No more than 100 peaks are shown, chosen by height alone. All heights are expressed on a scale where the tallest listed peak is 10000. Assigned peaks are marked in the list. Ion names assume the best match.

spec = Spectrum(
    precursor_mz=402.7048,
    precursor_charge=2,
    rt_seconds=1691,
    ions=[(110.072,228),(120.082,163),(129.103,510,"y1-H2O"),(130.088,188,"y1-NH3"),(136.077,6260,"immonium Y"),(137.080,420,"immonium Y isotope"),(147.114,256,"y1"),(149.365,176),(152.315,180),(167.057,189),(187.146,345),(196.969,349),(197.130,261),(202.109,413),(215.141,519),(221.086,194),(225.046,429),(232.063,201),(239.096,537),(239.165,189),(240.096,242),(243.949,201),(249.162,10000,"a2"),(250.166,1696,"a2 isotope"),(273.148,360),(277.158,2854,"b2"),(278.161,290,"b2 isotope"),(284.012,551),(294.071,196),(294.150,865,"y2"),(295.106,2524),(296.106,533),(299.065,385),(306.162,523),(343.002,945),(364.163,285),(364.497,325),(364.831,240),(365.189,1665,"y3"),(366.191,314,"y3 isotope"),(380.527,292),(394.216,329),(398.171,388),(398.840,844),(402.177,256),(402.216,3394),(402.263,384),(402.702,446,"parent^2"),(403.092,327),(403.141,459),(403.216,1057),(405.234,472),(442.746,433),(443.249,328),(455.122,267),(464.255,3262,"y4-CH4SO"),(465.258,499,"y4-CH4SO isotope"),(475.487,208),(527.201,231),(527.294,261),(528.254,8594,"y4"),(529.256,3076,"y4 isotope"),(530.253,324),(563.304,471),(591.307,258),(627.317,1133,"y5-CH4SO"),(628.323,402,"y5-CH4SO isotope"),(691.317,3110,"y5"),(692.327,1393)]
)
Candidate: LYYAM(+15.99)K - 0.99
Bonds covered: 5 of 5 | Residues the ladder does not order: none

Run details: organism=Homo sapiens. Proteins were digested with trypsin. Fragmentation used: HCD.